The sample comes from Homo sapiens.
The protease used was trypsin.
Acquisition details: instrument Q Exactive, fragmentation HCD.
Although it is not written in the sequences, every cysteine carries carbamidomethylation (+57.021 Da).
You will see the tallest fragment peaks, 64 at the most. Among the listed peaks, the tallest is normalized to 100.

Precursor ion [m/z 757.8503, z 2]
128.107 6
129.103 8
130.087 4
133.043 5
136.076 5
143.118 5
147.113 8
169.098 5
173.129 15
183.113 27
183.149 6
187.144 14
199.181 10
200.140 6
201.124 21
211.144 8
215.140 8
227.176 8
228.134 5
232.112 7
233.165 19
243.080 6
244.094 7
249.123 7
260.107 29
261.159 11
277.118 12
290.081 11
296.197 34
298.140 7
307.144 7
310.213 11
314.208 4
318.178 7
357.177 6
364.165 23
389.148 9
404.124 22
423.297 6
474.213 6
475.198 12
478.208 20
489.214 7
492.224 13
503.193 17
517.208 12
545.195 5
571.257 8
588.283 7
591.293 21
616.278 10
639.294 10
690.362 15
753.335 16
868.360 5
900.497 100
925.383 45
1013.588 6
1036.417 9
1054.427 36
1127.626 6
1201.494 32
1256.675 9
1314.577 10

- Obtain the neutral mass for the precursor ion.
  1513.686 Da, found by subtracting 1.00728 from the m/z and multiplying the difference by 2.

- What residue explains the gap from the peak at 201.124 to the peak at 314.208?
  Here the gap is 113.084, a match for leucine or isoleucine (L/I) with its residue mass of 113.084.

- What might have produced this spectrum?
  VTLFEGDNFQGCK - almost certain, 99%

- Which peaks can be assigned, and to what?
  129.103 (y1-H2O); 130.087 (y1-NH3); 133.043 (imm C(cam)); 147.113 (y1); 173.129 (a2); 183.113 (b2-H2O); 201.124 (b2); 296.197 (b3-H2O); 307.144 (y2); 314.208 (b3); 364.165 (y3); 474.213 (y4-H2O); 475.198 (y4-NH3); 492.224 (y4); 639.294 (y5); 753.335 (y6); 868.360 (y7); 925.383 (y8); 1036.417 (y9-H2O); 1054.427 (y9); 1201.494 (y10); 1314.577 (y11)

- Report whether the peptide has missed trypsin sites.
  None present.